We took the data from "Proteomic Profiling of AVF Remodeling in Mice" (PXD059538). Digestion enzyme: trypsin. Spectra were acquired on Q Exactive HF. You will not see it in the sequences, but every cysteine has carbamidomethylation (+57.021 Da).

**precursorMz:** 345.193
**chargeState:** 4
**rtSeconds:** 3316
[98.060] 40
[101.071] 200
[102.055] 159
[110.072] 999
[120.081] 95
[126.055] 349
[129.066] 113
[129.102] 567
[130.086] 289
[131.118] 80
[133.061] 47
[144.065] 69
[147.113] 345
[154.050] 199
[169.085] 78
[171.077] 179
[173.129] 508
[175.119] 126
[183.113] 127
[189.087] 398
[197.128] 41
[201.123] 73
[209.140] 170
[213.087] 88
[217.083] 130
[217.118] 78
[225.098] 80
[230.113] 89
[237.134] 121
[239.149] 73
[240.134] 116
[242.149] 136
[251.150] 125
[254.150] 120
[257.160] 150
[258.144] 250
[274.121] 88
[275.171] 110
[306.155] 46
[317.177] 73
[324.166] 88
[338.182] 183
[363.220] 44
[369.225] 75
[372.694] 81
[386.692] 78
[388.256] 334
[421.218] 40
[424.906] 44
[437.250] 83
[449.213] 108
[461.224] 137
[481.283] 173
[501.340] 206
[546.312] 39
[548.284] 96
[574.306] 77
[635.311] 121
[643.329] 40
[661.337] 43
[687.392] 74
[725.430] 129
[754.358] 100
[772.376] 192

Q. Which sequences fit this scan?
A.
* SESLHVSHILQK 99%

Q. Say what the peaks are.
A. 147.113 = y1; 275.171 = y2; 388.256 = y3; 501.340 = y4; 725.430 = y6; 363.220 = y6^2; 481.283 = y8^2; 217.083 = b2; 129.102 = y1-18; 130.086 = y1-17; 257.160 = y2-18; 258.144 = y2-17; 635.311 = b6-18; 189.087 = a2; 306.155 = internal-HVS-18; 324.166 = internal-HVS; 338.182 = internal-SLH; 437.250 = internal-SLHV; 461.224 = internal-HVSH; 101.071 = imm(Q); 102.055 = imm(E); 110.072 = imm(H)